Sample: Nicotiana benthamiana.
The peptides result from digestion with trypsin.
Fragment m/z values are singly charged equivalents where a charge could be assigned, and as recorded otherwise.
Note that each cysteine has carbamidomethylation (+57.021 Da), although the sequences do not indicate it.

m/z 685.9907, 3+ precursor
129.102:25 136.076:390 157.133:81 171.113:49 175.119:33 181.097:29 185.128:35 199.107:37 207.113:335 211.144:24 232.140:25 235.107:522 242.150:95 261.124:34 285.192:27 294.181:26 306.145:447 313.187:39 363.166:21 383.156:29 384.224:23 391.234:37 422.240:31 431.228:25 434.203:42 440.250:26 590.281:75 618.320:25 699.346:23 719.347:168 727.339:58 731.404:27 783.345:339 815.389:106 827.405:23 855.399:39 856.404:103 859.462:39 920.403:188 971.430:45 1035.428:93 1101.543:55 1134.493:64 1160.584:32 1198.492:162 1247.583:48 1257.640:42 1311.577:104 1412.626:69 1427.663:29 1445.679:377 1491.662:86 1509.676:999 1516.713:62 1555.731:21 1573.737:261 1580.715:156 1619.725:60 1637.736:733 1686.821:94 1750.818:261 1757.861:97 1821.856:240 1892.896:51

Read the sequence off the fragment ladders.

Given a precursor m/z of 685.9907 and a charge of 3+, the neutral mass equals 2054.950 Da.

The y series goes from the C-terminus, and its starting value is water plus a proton (19.018):
y1 175.119: +156.101 = R
y2 232.140: +57.021 = G
y? 783.345: +551.205 = a stretch that the mass alone does not identify
y? 920.403: +137.058 = H
y? 1035.428: +115.025 = D
y? 1198.492: +163.064 = Y
y? 1311.577: +113.085 = L/I
y? 1412.626: +101.049 = T
y? 1509.676: +97.050 = P
y? 1580.715: +71.039 = A
y? 1637.736: +57.021 = G
y? 1750.818: +113.082 = L/I
y? 1821.856: +71.038 = A
y? 1892.896: +71.040 = A
Going from the last y ion to the whole peptide (MH+): 163.06 = Y

b series, read from the N-terminus, starting from a proton (1.007):
b2 235.107: +234.100 = a gap that may be A + Y, or F + S, or H + P (this step gives no order)
b3 306.145: +71.038 = A

Sequence with mass gaps: YAALGAPTLYDH[551.205]GR. Leu and Ile weigh the same, so both are written L.

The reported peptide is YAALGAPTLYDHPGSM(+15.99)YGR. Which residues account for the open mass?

Gap 551.205 -> PGSM(+15.99)Y (551.205)
Whole peptide: calculated 2054.952 Da, measured 2054.950.

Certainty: 99%
Peak labels:
1509.676 y13
1637.736 y15
235.107 b2
306.145 b3
136.076 immonium Y
1445.679 y13-CH4SO
783.345 y7
207.113 a2
1573.737 y15-CH4SO
1750.818 y16
1821.856 y17
920.403 y8
719.347 y7-CH4SO
1198.492 y10
1580.715 y14
1311.577 y11
856.404 y8-CH4SO
1757.861 y17-CH4SO
242.150 int(ALG)
1686.821 y16-CH4SO
1035.428 y9
1491.662 y13-H2O
157.133 int(AL-CO)
590.281 int(PTLYD)
1412.626 y12
1134.493 y10-CH4SO
1516.713 y14-CH4SO
1619.725 y15-H2O
727.339 int(PTLYDH)
1892.896 y18
171.113 int(LG)
1247.583 y11-CH4SO
971.430 y9-CH4SO
313.187 int(AALG)
199.107 int(PT)
185.128 int(AL)
175.119 y1
181.097 int(PT-H2O)
232.140 y2